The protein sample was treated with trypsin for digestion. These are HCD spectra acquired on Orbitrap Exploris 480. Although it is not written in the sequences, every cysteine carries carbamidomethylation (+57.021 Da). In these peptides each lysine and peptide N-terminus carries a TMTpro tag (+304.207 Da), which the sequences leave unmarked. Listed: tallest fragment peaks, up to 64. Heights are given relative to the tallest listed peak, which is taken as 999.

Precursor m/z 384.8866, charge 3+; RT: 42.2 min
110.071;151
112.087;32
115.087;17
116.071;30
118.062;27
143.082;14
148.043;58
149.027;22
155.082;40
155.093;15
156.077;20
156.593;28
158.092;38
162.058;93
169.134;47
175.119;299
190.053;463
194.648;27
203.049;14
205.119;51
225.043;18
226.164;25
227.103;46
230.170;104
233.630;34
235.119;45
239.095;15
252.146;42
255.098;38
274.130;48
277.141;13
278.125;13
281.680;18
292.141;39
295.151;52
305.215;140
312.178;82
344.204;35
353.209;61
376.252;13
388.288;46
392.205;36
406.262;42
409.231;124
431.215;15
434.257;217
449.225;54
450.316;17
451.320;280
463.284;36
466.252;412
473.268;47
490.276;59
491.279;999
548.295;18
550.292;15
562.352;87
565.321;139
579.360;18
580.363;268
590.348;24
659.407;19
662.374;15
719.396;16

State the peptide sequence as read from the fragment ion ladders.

The 3+ precursor ion, m/z 384.8866, has neutral mass 1151.638 Da.

In the y series, reading runs from the C-terminus and begins at water plus a proton (19.018):
y1 175.119: +156.101 = R
y2 312.178: +137.059 = H
y3 409.231: +97.053 = P
y4 466.252: +57.021 = G
y5 565.321: +99.069 = V
y6 662.374: +97.053 = P
y7 719.396: +57.022 = G
Remainder from the last y ion to MH+: 433.25 = E with the terminal +304.21

b ions read from the N-terminal end; the starting point is a proton (1.007):
b1 434.257: +433.250 = E with the terminal +304.21
b2 491.279: +57.022 = G

Peptide match EGPVGPHR; calc. mass 1151.637 Da.

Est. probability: 0.99
Assignments: {"imm. H": 110.071, "imm. R-NH3": 112.087, "internal GP": 155.082, "y2++": 156.593, "y1-NH3": 158.092, "y1": 175.119, "y3++": 205.119, "y4++": 233.630, "internal PH": 235.119, "internal GPH": 292.141, "y2-NH3": 295.151, "whole tag": 305.215, "y2": 312.178, "y3-NH3": 392.205, "a1": 406.262, "y3": 409.231, "b1": 434.257, "y4-NH3": 449.225, "a2": 463.284, "y4": 466.252, "b2-H2O": 473.268, "b2": 491.279, "y5-NH3": 548.295, "y5": 565.321, "y6": 662.374, "y7": 719.396}